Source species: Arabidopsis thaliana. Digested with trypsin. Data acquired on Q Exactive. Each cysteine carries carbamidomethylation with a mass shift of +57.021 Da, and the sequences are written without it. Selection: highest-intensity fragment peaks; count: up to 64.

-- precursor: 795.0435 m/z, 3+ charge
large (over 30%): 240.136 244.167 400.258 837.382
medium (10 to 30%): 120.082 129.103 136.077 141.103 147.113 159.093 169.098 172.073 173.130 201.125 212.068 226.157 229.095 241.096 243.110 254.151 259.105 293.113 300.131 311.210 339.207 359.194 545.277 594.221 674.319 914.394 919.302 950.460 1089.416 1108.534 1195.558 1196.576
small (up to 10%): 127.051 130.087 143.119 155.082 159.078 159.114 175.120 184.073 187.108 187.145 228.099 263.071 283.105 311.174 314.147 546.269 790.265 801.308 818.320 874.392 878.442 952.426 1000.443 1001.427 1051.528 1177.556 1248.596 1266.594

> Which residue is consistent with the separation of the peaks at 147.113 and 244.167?
Delta = 97.054; match: proline (P) (residue mass 97.053).

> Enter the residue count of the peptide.
It has 21 residues.

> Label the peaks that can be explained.
y1 +K at 147.11; y2 +P at 244.17; y3 +D at 359.19; y4 +W at 545.28; y5 +E at 674.32; y6 +Y at 837.38; y7 +L at 950.46; y8 +T at 1051.53; y9 +G at 1108.53; y10 +S at 1195.56; y11 +A at 1266.59; b2 +GN at 172.07; b3 +S at 259.11; b7 at 818.32; y1-H2O at 129.10; y1-NH3 at 130.09; y2-H2O at 226.16; y10-H2O at 1177.56; y11-H2O at 1248.60; b3-H2O at 241.10; b7-NH3 at 801.31; b8-NH3 at 914.39; b9-H2O at 1000.44; b9-NH3 at 1001.43; int. AS at 159.08; int. SV-CO at 159.11; int. SV-H2O at 169.10; int. LS-CO at 173.13; int. SV at 187.11; int. LS at 201.13; int. NQ at 243.11; int. YE at 293.11; int. YEWD at 594.22; imm Y at 136.08; imm W at 159.09

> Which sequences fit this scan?
GNSMWNQLSVASGTLYEWDPK (very strong, 99%)

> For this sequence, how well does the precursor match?
Error +5.7 ppm vs. calculated m/z 795.0390.

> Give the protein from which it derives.
Aconitate hydratase 1 (ACO1, Q42560), residues 623 to 643.

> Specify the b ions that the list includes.
b2, b3 and b7.